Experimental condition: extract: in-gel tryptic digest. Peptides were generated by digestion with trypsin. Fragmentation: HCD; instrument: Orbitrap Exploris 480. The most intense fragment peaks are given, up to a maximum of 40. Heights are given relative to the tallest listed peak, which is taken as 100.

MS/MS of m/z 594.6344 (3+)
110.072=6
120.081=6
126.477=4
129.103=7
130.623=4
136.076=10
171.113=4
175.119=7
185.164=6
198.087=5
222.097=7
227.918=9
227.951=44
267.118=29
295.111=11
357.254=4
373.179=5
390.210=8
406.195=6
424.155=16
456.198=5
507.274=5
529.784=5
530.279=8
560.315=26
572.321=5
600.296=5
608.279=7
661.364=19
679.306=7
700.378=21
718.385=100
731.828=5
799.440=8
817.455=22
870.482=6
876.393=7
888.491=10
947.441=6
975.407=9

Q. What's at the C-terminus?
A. Arginine, symbol R.

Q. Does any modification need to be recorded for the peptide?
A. None to report.

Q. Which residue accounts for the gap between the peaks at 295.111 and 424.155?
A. Observed 129.044, residue mass 129.043, matched to glutamate (E).

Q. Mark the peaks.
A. 175.12 (y1 +R) | 390.21 (y3 +NT) | 560.32 (y5 +GL) | 661.36 (y6 +T) | 718.39 (y7 +G) | 817.46 (y8 +V) | 888.49 (y9 +A) | 295.11 (b2 +MY) | 424.16 (b3 +E) | 608.28 (b5 +LA) | 679.31 (b6 +A) | 373.18 (y3-NH3) | 700.38 (y7-H2O) | 799.44 (y8-H2O) | 870.48 (y9-H2O) | 876.39 (b9-H2O) | 267.12 (a2) | 171.11 (internal AV) | 406.20 (internal YEL) | 136.08 (imm. Y)

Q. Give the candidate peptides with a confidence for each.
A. MYELAAGGTAVGTGLNTR, confident